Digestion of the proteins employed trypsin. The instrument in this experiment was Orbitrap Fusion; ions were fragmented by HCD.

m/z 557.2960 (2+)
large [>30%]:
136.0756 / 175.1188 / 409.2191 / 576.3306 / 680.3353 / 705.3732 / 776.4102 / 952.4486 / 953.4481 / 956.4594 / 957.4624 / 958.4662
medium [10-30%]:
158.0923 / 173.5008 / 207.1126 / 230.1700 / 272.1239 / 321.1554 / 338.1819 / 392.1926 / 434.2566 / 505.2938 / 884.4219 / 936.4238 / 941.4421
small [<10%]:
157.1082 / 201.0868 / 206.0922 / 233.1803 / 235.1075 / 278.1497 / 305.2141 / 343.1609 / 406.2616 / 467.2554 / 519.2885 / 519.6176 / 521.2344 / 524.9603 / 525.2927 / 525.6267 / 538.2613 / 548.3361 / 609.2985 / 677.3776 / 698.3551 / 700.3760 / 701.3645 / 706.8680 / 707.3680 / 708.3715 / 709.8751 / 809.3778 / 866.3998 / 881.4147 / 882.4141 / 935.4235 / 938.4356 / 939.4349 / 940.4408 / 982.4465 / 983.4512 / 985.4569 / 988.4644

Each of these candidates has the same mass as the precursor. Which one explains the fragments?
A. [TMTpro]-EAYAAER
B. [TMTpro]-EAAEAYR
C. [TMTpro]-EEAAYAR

[TMTpro]-EAAEAYR, labeled B. Series b and y, matched ions: 5 for A, 11 for B and 5 for C.

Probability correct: 0.99
Peak annotations:
175.1188 → y1
338.1819 → y2
409.2191 → y3
538.2613 → y4
609.2985 → y5
680.3353 → y6
434.2566 → b1
505.2938 → b2
576.3306 → b3
705.3732 → b4
776.4102 → b5
157.1082 → y1-H2O
158.0923 → y1-NH3
321.1554 → y2-NH3
392.1926 → y3-NH3
521.2344 → y4-NH3
406.2616 → a1
548.3361 → a3
677.3776 → a4
201.0868 → int. AE
207.1126 → int. AY-CO
235.1075 → int. AY
272.1239 → int. AAE
343.1609 → int. AAEA
136.0756 → imm(Y)
305.2141 → cleaved tag